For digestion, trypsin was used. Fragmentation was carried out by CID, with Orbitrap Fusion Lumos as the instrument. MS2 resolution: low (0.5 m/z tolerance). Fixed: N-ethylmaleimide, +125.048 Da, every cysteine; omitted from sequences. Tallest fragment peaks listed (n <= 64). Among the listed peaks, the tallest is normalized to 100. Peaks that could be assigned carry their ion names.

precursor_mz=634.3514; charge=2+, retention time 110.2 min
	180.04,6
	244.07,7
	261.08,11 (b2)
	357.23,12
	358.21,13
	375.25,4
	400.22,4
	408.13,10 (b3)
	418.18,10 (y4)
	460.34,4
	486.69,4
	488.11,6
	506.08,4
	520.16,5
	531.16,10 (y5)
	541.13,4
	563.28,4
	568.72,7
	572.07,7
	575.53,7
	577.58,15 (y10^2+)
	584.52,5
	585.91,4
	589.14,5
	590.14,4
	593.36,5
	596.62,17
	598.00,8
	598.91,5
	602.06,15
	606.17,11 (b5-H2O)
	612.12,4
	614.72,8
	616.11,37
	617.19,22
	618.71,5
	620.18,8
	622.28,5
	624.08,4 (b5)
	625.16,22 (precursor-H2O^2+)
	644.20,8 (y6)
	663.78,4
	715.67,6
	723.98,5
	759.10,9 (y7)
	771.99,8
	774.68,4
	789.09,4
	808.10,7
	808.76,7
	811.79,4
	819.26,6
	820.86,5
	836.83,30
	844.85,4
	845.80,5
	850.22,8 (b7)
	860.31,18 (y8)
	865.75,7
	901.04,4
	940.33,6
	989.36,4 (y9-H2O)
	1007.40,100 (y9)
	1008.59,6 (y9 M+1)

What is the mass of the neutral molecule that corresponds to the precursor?
Evaluating 2 × (m/z − 1.00728) gives 1266.688 Da.

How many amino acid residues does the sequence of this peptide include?
Its length is 11 residues.

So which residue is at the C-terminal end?
That is lysine (K).

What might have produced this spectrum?
LM(+15.99)FTDILGTLK 0.99

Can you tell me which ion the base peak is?
m/z 1007.40 represents y9, namely the last 9 residues (FTDILGTLK), charge 1+.

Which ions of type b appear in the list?
b2, b3, b5 and b7.

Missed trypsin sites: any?
None were missed.